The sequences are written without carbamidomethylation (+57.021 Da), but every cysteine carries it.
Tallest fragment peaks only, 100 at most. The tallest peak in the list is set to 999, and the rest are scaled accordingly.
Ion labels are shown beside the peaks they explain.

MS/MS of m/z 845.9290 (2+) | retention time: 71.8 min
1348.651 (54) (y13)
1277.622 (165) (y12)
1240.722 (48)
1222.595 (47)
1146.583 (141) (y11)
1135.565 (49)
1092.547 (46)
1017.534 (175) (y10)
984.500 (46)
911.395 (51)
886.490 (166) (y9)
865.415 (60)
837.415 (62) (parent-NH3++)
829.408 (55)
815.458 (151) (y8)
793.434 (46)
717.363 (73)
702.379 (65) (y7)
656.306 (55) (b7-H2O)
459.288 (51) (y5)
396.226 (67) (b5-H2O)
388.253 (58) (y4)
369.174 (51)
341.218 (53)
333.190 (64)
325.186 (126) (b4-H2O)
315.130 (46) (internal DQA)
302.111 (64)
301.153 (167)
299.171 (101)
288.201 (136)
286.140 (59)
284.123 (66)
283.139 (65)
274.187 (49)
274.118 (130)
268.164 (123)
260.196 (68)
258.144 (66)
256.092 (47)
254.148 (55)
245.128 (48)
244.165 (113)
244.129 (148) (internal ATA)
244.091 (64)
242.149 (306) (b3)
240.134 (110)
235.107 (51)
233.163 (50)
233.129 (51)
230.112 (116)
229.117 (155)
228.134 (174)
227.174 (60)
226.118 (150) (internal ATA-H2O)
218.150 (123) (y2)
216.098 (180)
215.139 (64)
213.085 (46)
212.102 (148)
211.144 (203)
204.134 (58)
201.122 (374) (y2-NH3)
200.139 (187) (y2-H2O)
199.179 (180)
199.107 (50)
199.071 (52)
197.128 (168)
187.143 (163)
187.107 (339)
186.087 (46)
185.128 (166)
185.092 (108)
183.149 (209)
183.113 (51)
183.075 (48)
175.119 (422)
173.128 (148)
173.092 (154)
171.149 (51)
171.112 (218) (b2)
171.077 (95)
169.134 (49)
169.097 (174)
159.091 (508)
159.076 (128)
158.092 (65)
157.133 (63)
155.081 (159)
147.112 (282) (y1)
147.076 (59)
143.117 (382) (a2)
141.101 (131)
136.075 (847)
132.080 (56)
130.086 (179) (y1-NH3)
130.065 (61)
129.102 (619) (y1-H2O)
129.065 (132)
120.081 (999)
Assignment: GLATAMEMALDQAGIAK, probability 0.99
Calculated mass: 1689.8430 Da
Mass error: +0.3 ppm
Bond coverage: 13 of 16
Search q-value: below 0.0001
Source protein: Nodulation protein E (KASII, A0A1P8BJW1)
Protein positions: 349-365
Protein's organism: Phaeodactylum tricornutum
Measured neutral mass: 1689.843 Da
Stretches of unproven order: G1-L2, D11-Q12, G14-I15

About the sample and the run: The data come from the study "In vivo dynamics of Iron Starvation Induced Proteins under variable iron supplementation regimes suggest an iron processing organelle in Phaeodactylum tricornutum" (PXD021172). Organism: Phaeodactylum tricornutum. Recorded for this sample: material: cells. The proteins underwent trypsin digestion. Instrument of acquisition: Q Exactive Plus.